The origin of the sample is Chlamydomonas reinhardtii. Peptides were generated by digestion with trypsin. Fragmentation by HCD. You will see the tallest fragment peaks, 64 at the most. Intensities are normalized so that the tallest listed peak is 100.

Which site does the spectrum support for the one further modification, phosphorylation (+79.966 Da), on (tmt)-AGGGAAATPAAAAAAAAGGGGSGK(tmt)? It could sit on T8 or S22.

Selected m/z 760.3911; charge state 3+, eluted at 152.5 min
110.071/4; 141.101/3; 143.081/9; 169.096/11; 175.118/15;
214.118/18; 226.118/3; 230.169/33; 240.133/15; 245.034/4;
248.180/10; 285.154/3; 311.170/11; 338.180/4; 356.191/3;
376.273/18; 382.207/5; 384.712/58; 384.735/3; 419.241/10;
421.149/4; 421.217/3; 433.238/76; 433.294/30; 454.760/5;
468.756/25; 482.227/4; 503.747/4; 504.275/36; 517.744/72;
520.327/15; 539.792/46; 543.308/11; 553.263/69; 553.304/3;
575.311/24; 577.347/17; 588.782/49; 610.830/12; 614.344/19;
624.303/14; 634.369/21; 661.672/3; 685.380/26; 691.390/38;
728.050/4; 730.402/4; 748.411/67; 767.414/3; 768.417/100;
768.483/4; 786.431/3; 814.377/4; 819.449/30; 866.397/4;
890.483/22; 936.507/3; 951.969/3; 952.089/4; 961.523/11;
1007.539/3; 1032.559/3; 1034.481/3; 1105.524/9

T8 carries the modification: (tmt)-AGGGAAAT(ph)PAAAAAAAAGGGGSGK(tmt). What is seen for y6 at 691.390, y7 at 748.411 and y8 at 819.449 fits T8 and does not fit S22.

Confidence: firm, 99%
Interpreted peaks:
internal AAA	214.118
whole tag	230.169
internal PAA	240.133
internal AAAA	285.154
internal PAAA	311.170
y1	376.273
internal PAAAA	382.207
internal AAT(ph)P	421.149
y2	433.294
y3	520.327
b5	543.308
y4	577.347
b6	614.344
y5	634.369
b7	685.380
y6	691.390
y7-H2O	730.402
y7	748.411
b8-H3PO4	768.417
y8	819.449
b8	866.397
y9	890.483
b10-H3PO4	936.507
y10	961.523
b11-H3PO4	1007.539
y11	1032.559
b10	1034.481
b11	1105.524